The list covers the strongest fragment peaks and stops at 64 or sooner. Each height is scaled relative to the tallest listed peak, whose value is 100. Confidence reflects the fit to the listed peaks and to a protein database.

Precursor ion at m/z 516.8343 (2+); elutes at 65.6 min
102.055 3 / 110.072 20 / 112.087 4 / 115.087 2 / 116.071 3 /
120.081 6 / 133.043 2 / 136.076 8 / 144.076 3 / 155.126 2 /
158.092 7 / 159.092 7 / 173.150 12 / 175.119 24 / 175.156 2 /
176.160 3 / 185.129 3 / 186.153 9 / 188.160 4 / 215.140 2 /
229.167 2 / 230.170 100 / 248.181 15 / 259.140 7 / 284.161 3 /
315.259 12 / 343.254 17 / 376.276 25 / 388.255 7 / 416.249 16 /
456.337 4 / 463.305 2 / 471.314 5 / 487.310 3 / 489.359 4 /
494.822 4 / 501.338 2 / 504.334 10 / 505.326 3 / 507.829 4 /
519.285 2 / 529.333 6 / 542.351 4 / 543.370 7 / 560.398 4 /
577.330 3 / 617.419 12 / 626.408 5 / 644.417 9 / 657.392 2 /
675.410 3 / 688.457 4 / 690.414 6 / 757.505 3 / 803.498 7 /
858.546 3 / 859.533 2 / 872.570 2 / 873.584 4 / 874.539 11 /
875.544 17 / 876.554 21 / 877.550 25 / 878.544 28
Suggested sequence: [TMT6plex]-IISTITR (99%)
Calculated monoisotopic mass: 1031.6542 Da
Mass error: -0.1 ppm
Bonds covered: 6 of 6
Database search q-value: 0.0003
Precursor neutral mass: 1031.654 Da
Stretches of unproven order: none
Assigned peaks:
102.055 3 = unknown / 110.072 20 = unknown / 112.087 4 = immonium R-NH3 / 115.087 2 = unknown / 116.071 3 = unknown /
120.081 6 = unknown / 133.043 2 = unknown / 136.076 8 = unknown / 144.076 3 = unknown / 155.126 2 = unknown /
158.092 7 = y1-NH3 / 159.092 7 = unknown / 173.150 12 = unknown / 175.119 24 = y1 / 175.156 2 = unknown /
176.160 3 = unknown / 185.129 3 = unknown / 186.153 9 = unknown / 188.160 4 = unknown / 215.140 2 = unknown /
229.167 2 = unknown / 230.170 100 = intact tag / 248.181 15 = unknown / 259.140 7 = y2-NH3 / 284.161 3 = unknown /
315.259 12 = a1 / 343.254 17 = b1 / 376.276 25 = unknown / 388.255 7 = unknown / 416.249 16 = unknown /
456.337 4 = b2 / 463.305 2 = unknown / 471.314 5 = unknown / 487.310 3 = unknown / 489.359 4 = unknown /
494.822 4 = unknown / 501.338 2 = unknown / 504.334 10 = unknown / 505.326 3 = unknown / 507.829 4 = precursor-H2O²⁺ /
519.285 2 = unknown / 529.333 6 = unknown / 542.351 4 = unknown / 543.370 7 = b3 / 560.398 4 = unknown /
577.330 3 = y5 / 617.419 12 = unknown / 626.408 5 = b4-H2O / 644.417 9 = b4 / 657.392 2 = unknown /
675.410 3 = unknown / 688.457 4 = unknown / 690.414 6 = y6 / 757.505 3 = b5 / 803.498 7 = unknown /
858.546 3 = b6 / 859.533 2 = unknown / 872.570 2 = unknown / 873.584 4 = unknown / 874.539 11 = unknown /
875.544 17 = unknown / 876.554 21 = unknown / 877.550 25 = unknown / 878.544 28 = unknown

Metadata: Species sampled: Canis lupus familiaris. Recorded for this sample: material: cerebrospinal fluid; multiplexed groups: intervertebral disc herniation and healthy control, with pooled internal standard. Digestion of the proteins employed trypsin. Instrument | Q Exactive Plus.